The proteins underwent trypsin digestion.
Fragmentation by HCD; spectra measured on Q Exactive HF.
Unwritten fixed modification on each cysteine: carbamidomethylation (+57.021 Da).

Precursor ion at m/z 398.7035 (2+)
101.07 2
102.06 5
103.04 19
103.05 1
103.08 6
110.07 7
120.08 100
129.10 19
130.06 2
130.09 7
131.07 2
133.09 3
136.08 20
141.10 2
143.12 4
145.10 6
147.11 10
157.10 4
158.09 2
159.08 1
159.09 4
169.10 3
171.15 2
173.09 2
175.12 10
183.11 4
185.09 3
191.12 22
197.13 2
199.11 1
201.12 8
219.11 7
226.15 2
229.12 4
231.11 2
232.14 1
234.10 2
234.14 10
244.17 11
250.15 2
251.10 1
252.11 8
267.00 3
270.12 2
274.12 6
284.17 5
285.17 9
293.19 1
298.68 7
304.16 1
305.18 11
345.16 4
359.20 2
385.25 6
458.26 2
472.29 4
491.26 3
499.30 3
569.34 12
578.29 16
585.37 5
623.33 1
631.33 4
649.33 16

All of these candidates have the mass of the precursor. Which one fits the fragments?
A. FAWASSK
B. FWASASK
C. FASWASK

C (FASWASK). How many b and y ions match? 5 for A, 4 for B and 7 for C.

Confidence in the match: firm
Fragment ions:
  120.08 imm F
  129.10 y1-H2O
  130.09 y1-NH3
  147.11 y1
  159.08 internal AS
  159.09 imm W
  191.12 a2
  219.11 b2
  234.14 y2
  274.12 internal SW
  305.18 y3
  345.16 internal ASW
  491.26 y4
  578.29 y5
  649.33 y6